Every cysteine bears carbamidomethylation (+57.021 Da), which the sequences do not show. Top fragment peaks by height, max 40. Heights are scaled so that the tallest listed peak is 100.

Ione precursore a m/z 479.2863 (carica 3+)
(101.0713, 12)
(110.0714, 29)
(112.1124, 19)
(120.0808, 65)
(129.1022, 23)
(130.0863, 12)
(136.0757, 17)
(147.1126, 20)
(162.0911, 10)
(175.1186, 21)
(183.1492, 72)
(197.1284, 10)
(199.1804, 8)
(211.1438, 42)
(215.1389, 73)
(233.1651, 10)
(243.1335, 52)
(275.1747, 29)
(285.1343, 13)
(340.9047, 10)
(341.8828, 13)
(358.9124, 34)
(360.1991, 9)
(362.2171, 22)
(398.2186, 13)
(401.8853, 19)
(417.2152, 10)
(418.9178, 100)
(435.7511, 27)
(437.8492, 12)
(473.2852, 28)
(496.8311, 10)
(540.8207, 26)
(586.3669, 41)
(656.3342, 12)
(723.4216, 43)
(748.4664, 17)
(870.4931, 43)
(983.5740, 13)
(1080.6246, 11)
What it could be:
#1 IEIPIFHILNAR (99%)
PTMs: none
Calculated mass: 1434.8347 Da
Precursor error: +1.6 ppm
Matched intensity: 61%
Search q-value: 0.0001
Fragment matches: y1 (175.1186), y3 (360.1991), y4 (473.2852), y5 (586.3669), y6 (723.4216), y6^2 (362.2171), y7 (870.4931), y7^2 (435.7511), y8 (983.5740), y9 (1080.6246), y9^2 (540.8207), b2 (243.1335), a2 (215.1389), internal IP-CO (183.1492), internal IP (211.1438), internal FH (285.1343), internal IFH (398.2186), imm(H) (110.0714), imm(F) (120.0808)

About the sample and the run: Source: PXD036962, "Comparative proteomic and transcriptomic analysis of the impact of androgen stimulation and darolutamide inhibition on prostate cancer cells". The sample analysed here came from Homo sapiens. Recorded for this sample: strain: VCaP; material: prostate cancer cell line. Proteins were proteolysed with trypsin. Precursors were fragmented using HCD; instrument: Q Exactive Plus.